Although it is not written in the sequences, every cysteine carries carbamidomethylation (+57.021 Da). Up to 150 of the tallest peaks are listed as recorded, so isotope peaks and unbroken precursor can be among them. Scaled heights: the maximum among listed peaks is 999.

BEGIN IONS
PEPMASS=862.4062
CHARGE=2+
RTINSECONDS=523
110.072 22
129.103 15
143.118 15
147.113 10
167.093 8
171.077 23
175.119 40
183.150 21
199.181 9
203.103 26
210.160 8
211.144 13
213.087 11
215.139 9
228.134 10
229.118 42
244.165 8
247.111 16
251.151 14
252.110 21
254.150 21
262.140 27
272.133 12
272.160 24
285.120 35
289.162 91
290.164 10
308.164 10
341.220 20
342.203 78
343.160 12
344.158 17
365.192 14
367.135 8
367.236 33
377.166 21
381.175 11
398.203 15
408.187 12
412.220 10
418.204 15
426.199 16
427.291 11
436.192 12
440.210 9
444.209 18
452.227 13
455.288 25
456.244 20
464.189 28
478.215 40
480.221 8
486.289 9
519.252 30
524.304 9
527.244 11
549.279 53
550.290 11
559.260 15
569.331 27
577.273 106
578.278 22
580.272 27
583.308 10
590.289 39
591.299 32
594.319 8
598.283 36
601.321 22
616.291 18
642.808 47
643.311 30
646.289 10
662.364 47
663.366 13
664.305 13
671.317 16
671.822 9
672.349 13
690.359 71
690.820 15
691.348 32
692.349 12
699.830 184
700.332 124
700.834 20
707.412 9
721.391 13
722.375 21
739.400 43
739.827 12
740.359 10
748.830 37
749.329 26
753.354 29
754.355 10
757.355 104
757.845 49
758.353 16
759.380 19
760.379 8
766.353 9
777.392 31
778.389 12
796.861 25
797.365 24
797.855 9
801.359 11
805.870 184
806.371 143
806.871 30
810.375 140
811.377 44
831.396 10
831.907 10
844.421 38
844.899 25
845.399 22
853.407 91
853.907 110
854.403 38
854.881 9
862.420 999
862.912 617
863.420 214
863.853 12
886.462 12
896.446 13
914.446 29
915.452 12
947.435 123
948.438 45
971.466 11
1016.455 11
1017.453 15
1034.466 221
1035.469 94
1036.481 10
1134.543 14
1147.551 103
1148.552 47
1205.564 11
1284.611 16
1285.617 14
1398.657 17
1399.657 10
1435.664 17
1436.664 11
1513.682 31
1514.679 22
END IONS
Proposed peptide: LPDGGHLSHGYATENR
Confidence: 90%
PTMs: none
Theoretical neutral mass: 1722.8074 Da
Error: -5.5 ppm
Intensity explained: 49%
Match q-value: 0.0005
Source protein: Serine hydroxymethyltransferase, cytosolic (SHM2, P37291)
Precursor neutral mass: 1722.798 Da
Order not shown by the fragments: none
Identified fragments: 110.072 (imm. H) | 175.119 (y1) | 183.150 (a2) | 211.144 (b2) | 213.087 (PD internal) | 251.151 (HL internal) | 252.110 (GGH internal) | 272.133 (y2-NH3) | 289.162 (y2) | 290.164 (y2 13C) | 308.164 (b3-H2O) | 365.192 (GGHL internal) | 367.135 (DGGH internal) | 412.220 (a5) | 418.204 (y3) | 440.210 (b5) | 464.189 (PDGGH internal) | 519.252 (y4) | 549.279 (a6) | 559.260 (b6-H2O) | 577.273 (b6) | 578.278 (b6 13C) | 590.289 (y5) | 642.808 (y11++) | 643.311 (y11++ 13C) | 662.364 (a7) | 663.366 (a7 13C) | 671.317 (y12++) | 671.822 (y12++ 13C) | 672.349 (b7-H2O) | 690.359 (b7) | 690.820 (y13-H2O++) | 699.830 (y13++) | 700.332 (y13++ 13C) | 700.834 (y13++ 13C2) | 748.830 (y14-NH3++) | 749.329 (y14-NH3++ 13C) | 753.354 (y6) | 754.355 (y6 13C) | 759.380 (b8-H2O) | 760.379 (b8-H2O 13C) | 766.353 (b15-H2O++) | 777.392 (b8) | 778.389 (b8 13C) | 796.861 (y15-H2O++) | 797.365 (y15-H2O++ 13C) | 805.870 (y15++) | 806.371 (y15++ 13C) | 806.871 (y15++ 13C2) | 810.375 (y7) | 811.377 (y7 13C) | 853.407 (p-H2O++) | 853.907 (p-NH3++) | 854.403 (p-NH3++ 13C) | 896.446 (b9-H2O) | 914.446 (b9) | 915.452 (b9 13C) | 947.435 (y8) | 948.438 (y8 13C) | 971.466 (b10) | 1016.455 (y9-H2O) | 1034.466 (y9) | 1035.469 (y9 13C) | 1036.481 (y9 13C2) | 1134.543 (b11) | 1147.551 (y10) | 1148.552 (y10 13C) | 1205.564 (b12) | 1284.611 (y11) | 1285.617 (y11 13C) | 1398.657 (y13) | 1399.657 (y13 13C) | 1435.664 (b14) | 1436.664 (b14 13C) | 1513.682 (y14) | 1514.679 (y14 13C)

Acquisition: Sample from Saccharomyces cerevisiae. The sample: material: affinity-purified protein complexes from cell lysate; medium: YPD rich medium; time: grown to OD600 1.0; extract: anti-FLAG or IgG bead affinity purification, on-bead trypsin digest. Proteolysis: trypsin. Note that the data were acquired on Q Exactive HF with HCD fragmentation.